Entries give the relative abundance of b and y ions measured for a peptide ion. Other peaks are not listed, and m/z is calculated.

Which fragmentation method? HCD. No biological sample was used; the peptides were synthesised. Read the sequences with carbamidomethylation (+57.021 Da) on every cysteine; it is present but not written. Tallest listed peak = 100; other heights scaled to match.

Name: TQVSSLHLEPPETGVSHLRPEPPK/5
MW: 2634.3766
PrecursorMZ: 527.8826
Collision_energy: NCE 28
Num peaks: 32
147.113 8 y1+
171.113 4 y3++
230.114 78 b2+
244.166 4 y2+
284.160 2 y5++
329.182 10 b3+
341.218 24 y3+
354.201 8 y9+++
377.198 3 b7++
387.224 4 y10+++
406.231 8 y11+++
418.753 4 y7++
439.914 22 y12+++
487.283 12 y8++
498.261 17 b9++
515.279 12 y14+++
530.799 35 y9++
546.788 34 b10++
547.630 77 y15+++
567.314 5 y5+
580.333 20 y10++
595.314 8 b11++
608.844 64 y11++
616.330 5 b6+
659.367 100 y12++
674.025 7 y18+++
723.889 20 y13++
740.731 9 y20+++
769.741 32 y21+++
772.415 28 y14++
820.941 13 y15++
995.516 8 b9+

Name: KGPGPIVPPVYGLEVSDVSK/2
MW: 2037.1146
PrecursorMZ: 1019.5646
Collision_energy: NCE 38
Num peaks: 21
147.113 39 y1+
234.145 86 y2+
333.213 40 y3+
340.198 9 b4+
448.240 18 y4+
535.272 40 y5+
550.335 25 b6+
553.324 8 b11++
581.835 67 b12++
634.341 18 y6+
649.403 100 b7+
695.367 17 y13++
746.456 9 b8+
763.383 24 y7+
933.489 20 y9+
942.577 73 b10+
1096.552 20 y10+
1105.641 21 b11+
1162.662 49 b12+
1292.673 21 y12+
1389.726 73 y13+

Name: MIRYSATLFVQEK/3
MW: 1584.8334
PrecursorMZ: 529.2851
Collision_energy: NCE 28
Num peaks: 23
147.113 6 y1+
245.132 2 b2+
276.155 7 y2+
282.652 1 b4++
325.679 15 y5++
361.686 3 b6++
382.221 6 y6++
401.233 3 b3+
404.214 15 y3+
412.210 8 b7++
468.752 1 b8++
503.282 51 y4+
542.286 1 b9++
650.351 100 y5+
671.362 8 y11++
722.365 29 b6+
727.904 8 y12++
763.435 28 y6+
823.413 49 b7+
864.483 10 y7+
935.520 1 y8+
936.497 25 b8+
1083.566 4 b9+

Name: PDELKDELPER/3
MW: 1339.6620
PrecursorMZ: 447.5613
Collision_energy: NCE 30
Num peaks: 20
175.119 21 y1+
201.111 15 y3++
213.087 19 b2+
304.162 4 y2+
342.130 20 b3+
349.671 11 b6++
401.214 100 y3+
414.193 10 b7++
443.735 11 y7++
455.214 16 b4+
470.735 5 b8++
500.277 9 y8++
514.298 22 y4+
564.798 9 y9++
622.312 46 y10++
643.341 19 y5+
758.368 34 y6+
827.378 8 b7+
886.463 9 y7+
999.547 3 y8+

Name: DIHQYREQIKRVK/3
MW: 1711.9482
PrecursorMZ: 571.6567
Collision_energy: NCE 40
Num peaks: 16
147.113 23 y1+
229.118 3 b2+
246.181 4 y2+
366.177 22 b3+
402.282 7 y3+
407.204 2 b6++
494.236 4 b4+
528.835 7 y8++
530.377 9 y4+
592.296 5 b9++
610.367 72 y9++
643.461 5 y5+
674.396 100 y10++
742.926 58 y11++
771.520 5 y6+
900.562 3 y7+

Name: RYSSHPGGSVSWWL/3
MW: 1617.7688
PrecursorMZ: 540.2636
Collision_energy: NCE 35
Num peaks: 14
132.102 23 y1+
316.151 4 b5++
318.181 46 y2+
393.188 9 b7++
421.699 23 b8++
465.215 53 b9++
494.236 6 b4+
514.749 15 b10++
558.265 39 b11++
631.295 100 b5+
651.305 5 b12++
842.390 3 b8+
1028.491 5 b10+
1115.523 9 b11+

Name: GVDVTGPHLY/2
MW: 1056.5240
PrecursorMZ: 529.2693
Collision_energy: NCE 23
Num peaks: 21
157.097 33 b2+
182.081 3 y1+
272.124 51 b3+
295.165 1 y2+
371.193 23 b4+
382.190 1 b8++
393.711 1 y7++
432.224 3 y3+
438.732 1 b9++
451.224 6 y8++
472.240 22 b5+
500.759 2 y9++
529.262 35 b6+
529.277 35 y4+
586.298 53 y5+
626.314 1 b7+
687.346 100 y6+
763.373 1 b8+
786.414 21 y7+
876.457 2 b9+
901.441 83 y8+

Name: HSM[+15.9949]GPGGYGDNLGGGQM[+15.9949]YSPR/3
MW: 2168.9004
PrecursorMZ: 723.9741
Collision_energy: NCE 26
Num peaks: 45
175.119 4 y1+
225.098 4 b2+
272.172 26 y2+
320.629 2 b7++
335.155 2 y5++
359.204 24 y3+
372.134 4 b3+
399.184 3 y6++
402.161 3 b8++
427.695 3 y7++
429.155 4 b4+
430.671 3 b9++
456.206 6 y8++
484.716 12 y9++
488.185 3 b10++
522.267 17 y4+
526.208 1 b5+
541.258 9 y10++
545.206 12 b11++
583.229 7 b6+
598.280 2 y11++
601.748 52 b12++
630.259 5 b13++
640.251 16 b7+
669.302 16 y5+
687.281 3 b15++
751.310 2 b16++
765.836 3 y14++
797.361 5 y6+
803.314 24 b8+
824.828 5 b17++
854.383 12 y7+
860.336 6 b9+
871.384 2 y17++
911.404 26 y8+
968.425 100 y9+
975.362 13 b10+
1081.510 6 y10+
1089.405 40 b11+
1195.552 4 y11+
1202.490 13 b12+
1259.511 4 b13+
1316.532 2 b14+
1367.601 2 y13+
1373.554 1 b15+

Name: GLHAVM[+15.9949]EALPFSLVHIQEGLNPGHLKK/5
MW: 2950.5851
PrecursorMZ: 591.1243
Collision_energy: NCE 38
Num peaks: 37
147.113 39 y1+
171.113 15 b2+
263.179 6 y4++
275.208 36 y2+
308.172 67 b3+
313.160 17 b6++
340.216 26 y6++
377.681 59 b7++
379.209 79 b4+
388.292 19 y3+
397.238 5 y7++
413.200 29 b8++
478.277 61 b5+
525.351 18 y4+
582.372 18 y5+
590.672 6 y16+++
625.313 50 b6+
639.695 5 y17+++
667.383 12 y12++
672.046 13 y18+++
679.425 100 y6+
691.860 6 b13++
735.912 33 y13++
754.355 86 b7+
776.434 15 y21+++
785.447 9 y14++
793.468 26 y7+
825.392 96 b8+
885.505 37 y16++
906.552 5 y8+
938.476 7 b9+
959.039 15 y17++
963.573 21 y9+
1092.616 25 y10+
1220.675 20 y11+
1333.759 15 y12+
1470.818 8 y13+

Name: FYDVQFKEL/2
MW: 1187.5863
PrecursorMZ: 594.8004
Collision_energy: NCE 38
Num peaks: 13
132.102 23 y1+
261.145 5 y2+
311.139 47 b2+
389.239 87 y3+
426.166 100 b3+
525.234 6 b4+
536.308 33 y4+
653.293 7 b5+
664.366 9 y5+
763.435 7 y6+
878.462 7 y7+
1041.525 2 y8+
1057.499 1 b8+

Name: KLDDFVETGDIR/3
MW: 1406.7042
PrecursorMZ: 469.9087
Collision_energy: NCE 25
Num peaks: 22
175.119 7 y1+
202.119 1 y3++
230.629 1 y4++
242.186 1 b2+
281.153 15 y5++
288.203 58 y2+
310.158 1 b5++
345.674 2 y6++
357.213 5 b3+
359.692 3 b6++
395.209 1 y7++
403.230 9 y3+
424.213 2 b7++
460.251 44 y4+
472.240 16 b4+
474.737 3 b8++
561.299 68 y5+
619.309 100 b5+
690.342 59 y6+
718.377 48 b6+
789.410 1 y7+
847.420 19 b7+